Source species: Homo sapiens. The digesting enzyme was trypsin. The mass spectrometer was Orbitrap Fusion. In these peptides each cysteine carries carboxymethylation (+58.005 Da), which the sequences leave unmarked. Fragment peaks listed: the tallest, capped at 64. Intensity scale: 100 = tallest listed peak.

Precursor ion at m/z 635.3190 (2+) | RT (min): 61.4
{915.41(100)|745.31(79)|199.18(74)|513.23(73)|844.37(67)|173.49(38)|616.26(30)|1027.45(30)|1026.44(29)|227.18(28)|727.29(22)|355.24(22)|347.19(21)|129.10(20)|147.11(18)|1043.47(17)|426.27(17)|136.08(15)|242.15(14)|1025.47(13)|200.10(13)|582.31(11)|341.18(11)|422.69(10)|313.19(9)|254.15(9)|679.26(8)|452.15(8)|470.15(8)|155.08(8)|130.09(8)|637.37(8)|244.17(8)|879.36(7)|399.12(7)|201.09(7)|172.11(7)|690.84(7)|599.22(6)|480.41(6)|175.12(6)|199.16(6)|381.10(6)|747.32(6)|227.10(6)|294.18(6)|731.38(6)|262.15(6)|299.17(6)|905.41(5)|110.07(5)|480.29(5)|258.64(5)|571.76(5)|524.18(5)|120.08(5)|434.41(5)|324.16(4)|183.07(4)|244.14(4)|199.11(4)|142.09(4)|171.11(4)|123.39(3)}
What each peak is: 129.10 [y1-H2O], 130.09 [y1-NH3], 147.11 [y1], 171.11 [int AV], 172.11 [int QA-CO], 199.18 [a2], 200.10 [int QA], 201.09 [int AE], 227.18 [b2], 242.15 [int LQ], 313.19 [int LQA], 347.19 [y3], 355.24 [b3], 399.12 [int EN[Ammonia-loss]GD], 422.69 [y8++], 426.27 [b4], 513.23 [y10-H2O++], 616.26 [y6], 727.29 [y7-H2O], 745.31 [y7], 844.37 [y8], 915.41 [y9], 1025.47 [y10-H2O], 1026.44 [y10-NH3], 1027.45 [y10-NH3 isotope], 1043.47 [y10]
Candidate: LLQAVEN[Ammonia-loss]GDAEK - 70%